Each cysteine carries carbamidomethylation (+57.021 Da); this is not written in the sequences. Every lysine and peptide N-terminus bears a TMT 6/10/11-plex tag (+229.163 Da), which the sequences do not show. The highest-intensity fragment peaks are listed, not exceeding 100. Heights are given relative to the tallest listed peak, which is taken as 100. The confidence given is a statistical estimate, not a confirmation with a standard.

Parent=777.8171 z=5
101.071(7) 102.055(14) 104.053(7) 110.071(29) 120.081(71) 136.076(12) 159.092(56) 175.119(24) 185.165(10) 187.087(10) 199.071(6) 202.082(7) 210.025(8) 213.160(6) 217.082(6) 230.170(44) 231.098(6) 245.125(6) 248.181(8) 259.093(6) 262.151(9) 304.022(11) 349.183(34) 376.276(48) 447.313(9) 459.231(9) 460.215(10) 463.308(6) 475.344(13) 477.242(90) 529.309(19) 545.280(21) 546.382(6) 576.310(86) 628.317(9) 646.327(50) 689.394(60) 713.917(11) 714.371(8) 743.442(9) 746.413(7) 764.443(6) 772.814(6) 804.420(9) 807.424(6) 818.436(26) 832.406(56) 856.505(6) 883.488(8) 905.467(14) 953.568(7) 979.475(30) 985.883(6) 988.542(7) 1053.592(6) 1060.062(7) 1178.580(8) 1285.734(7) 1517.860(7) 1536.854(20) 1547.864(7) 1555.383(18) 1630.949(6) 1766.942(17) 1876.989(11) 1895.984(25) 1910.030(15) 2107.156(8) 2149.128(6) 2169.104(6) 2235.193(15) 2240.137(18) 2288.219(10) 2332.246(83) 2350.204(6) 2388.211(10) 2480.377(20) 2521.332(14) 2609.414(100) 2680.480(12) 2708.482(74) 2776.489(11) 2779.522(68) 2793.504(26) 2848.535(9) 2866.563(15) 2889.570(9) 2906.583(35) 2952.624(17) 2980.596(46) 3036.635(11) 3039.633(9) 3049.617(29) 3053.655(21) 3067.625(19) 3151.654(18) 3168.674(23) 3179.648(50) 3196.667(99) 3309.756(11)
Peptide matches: {"DAETWFLSKTEELNKEVASNSELVQSSR": 0.99}
Mods: only the fixed ones
Theoretical neutral mass: 3884.0412 Da
Bond coverage: 22 of 27
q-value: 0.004
Precursor neutral mass: 3884.049 Da
Order taken from the database: D1-E3, S8-K9, T10-E11, N14-K15
Fragment ions: 175.119 y1+, 262.151 y2+, 349.183 y3+, 477.242 y4+, 576.310 y5+, 689.394 y6+, 818.436 y7+, 905.467 y8+, 1876.989 y15+, 1060.062 y17++, 2793.504 y21+, 2906.583 y22+, 3053.655 y23+, 545.280 b3+, 646.327 b4+, 832.406 b5+, 979.475 b6+, 1536.854 b9+, 1766.942 b11+, 1895.984 b12+, 2480.377 b15+, 2609.414 b16+, 2708.482 b17+, 2779.522 b18+, 2866.563 b19+, 2980.596 b20+, 3067.625 b21+, 3196.667 b22+, 3309.756 b23+, 245.125 y2-NH3+, 459.231 y4-H2O+, 460.215 y4-NH3+, 2776.489 y21-NH3+, 2889.570 y22-NH3+, 3036.635 y23-NH3+, 628.317 b4-H2O+, 2848.535 b19-H2O+, 3049.617 b21-H2O+, 3179.648 b22-NH3+, 2680.480 a17+, 3039.633 a21+, 3168.674 a22+, 185.165 LV-CO internal, 199.071 SE-H2O internal, 202.082 SN internal, 213.160 LV internal, 217.082 SE internal, 231.098 ET internal, 259.093 EE internal, 101.071 imm(Q), 102.055 imm(E), 120.081 imm(F), 159.092 imm(W), 230.170 whole tag

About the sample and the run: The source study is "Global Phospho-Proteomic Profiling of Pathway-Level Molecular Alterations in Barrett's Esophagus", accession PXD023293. The analysed material came from Homo sapiens. The sample: material: esophageal biopsy; multiplexed: Barrett's esophagus, paired adjacent normal and non-Barrett's control biopsies. For digestion, trypsin was used. Instrument for these spectra: Q Exactive HF-X. Peaks come from MaxQuant's processed lists, in which most multiply charged fragments are given as 1+.